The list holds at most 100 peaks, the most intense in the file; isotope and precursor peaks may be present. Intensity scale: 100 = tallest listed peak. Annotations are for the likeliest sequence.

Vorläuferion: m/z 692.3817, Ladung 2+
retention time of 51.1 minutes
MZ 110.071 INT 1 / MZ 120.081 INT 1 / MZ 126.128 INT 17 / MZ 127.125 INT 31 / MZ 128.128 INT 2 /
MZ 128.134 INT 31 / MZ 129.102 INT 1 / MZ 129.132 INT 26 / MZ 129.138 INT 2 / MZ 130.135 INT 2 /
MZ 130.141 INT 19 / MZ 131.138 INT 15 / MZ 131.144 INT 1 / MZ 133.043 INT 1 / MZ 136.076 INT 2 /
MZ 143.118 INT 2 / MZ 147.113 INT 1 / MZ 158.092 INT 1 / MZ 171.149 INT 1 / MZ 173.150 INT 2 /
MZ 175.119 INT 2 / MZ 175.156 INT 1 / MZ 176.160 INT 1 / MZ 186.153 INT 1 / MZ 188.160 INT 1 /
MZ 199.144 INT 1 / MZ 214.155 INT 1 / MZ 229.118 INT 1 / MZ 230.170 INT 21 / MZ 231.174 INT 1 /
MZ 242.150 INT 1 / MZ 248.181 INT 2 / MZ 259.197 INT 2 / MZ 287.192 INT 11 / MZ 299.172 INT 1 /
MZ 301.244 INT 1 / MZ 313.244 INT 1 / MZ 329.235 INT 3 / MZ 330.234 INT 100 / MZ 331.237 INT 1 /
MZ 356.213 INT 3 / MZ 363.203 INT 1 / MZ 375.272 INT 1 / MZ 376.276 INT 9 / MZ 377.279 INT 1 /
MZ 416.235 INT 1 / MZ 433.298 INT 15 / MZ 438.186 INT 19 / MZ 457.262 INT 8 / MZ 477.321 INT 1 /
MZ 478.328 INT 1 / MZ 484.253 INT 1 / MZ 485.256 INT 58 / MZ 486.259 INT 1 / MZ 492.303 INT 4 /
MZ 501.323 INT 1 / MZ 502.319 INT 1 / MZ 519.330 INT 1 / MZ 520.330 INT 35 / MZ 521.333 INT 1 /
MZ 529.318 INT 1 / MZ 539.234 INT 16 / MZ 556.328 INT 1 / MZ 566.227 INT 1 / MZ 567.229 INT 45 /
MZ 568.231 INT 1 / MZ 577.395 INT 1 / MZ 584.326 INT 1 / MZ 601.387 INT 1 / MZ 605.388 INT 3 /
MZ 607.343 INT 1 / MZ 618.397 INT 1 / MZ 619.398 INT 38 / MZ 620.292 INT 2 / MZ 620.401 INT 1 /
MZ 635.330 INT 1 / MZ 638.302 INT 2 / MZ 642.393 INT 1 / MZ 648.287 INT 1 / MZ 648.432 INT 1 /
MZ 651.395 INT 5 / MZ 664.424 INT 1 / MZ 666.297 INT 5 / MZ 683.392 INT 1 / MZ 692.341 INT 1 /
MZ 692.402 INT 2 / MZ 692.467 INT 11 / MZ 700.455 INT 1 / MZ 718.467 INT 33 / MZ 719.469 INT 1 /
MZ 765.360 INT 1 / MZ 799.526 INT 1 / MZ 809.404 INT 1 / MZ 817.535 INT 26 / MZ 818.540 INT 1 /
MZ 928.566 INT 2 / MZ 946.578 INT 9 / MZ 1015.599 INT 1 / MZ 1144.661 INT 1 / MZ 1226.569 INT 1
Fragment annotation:
376.276  y1
433.298  y2
520.330  y3
619.398  y4
718.467  y5
817.535  y6
946.578  y7
287.192  b1
438.186  b2
567.229  b3
666.297  b4
765.360  b5
502.319  y3-H2O
601.387  y4-H2O
700.455  y5-H2O
799.526  y6-H2O
928.566  y7-H2O
648.287  b4-H2O
259.197  a1
539.234  a3
638.302  a4
171.149  internal-VV-CO
199.144  internal-VV
229.118  internal-EV
230.170  tag ion
126.128  reporter
127.125  reporter
128.128  reporter
128.134  reporter
129.132  reporter
129.138  reporter
130.135  reporter
130.141  reporter
131.138  reporter
131.144  reporter
231.174  tag ion isotope
377.279  y1 isotope
521.333  y3 isotope
568.231  b3 isotope
620.401  y4 isotope
719.469  y5 isotope
818.540  y6 isotope
Possible identities:
1) (tmt)-GC(triox)EVVVSGK(tmt) (prob. 90%)
Modifications: a TMT 6/10/11-plex tag on the N-terminus, trioxidation on C2 and a TMT 6/10/11-plex tag on K9; Theoretical neutral mass: 1382.7481 Da; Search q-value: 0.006; Stretches of unproven order: none

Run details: The sample originates from Homo sapiens. The study asks how N-glycosylation and ER quality control factors limit plasma membrane trafficking of PMP22 and its Charcot-Marie-Tooth disease variants. Myc-tagged wild type, glycosylation-deficient N41Q and unstable L16P PMP22 were expressed in HEK293 cells and co-immunoprecipitated with anti-myc beads; interacting proteins were quantified by TMT 6-plex against mock (untagged) controls. The sample: strain: HEK293; material: cell lysate; treatment: anti-myc co-immunoprecipitation (PMP22 bait); extract: anti-myc immunoprecipitate; method: TMT 6-plex, MudPIT LC-MS/MS. For digestion, trypsin was used. These are HCD spectra.